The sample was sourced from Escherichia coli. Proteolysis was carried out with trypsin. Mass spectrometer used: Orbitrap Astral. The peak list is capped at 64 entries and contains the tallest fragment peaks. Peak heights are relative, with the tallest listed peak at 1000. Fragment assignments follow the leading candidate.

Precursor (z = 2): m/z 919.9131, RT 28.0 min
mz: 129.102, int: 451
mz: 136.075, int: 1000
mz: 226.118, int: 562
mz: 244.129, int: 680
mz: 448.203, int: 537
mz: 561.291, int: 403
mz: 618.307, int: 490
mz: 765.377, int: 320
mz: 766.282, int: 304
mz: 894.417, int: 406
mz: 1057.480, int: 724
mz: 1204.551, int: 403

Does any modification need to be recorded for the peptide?
No, none to report.

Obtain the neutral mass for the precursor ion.
1837.812 Da = 2 × (m/z − 1.00728).

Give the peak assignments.
y4 = 448.203 | y5 +L = 561.291 | y6 +G = 618.307 | y7 +F = 765.377 | y8 +E = 894.417 | y9 +Y = 1057.480 | y10 +F = 1204.551 | b3 +VSG = 244.129 | b3-H2O = 226.118 | immonium Y = 136.075

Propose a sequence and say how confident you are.
VSGYNNFYEFGLDKAD (prob. 99%)

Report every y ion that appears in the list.
y4, y5, y6, y7, y8, y9 and y10.

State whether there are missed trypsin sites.
Count: 1. Location: after K14.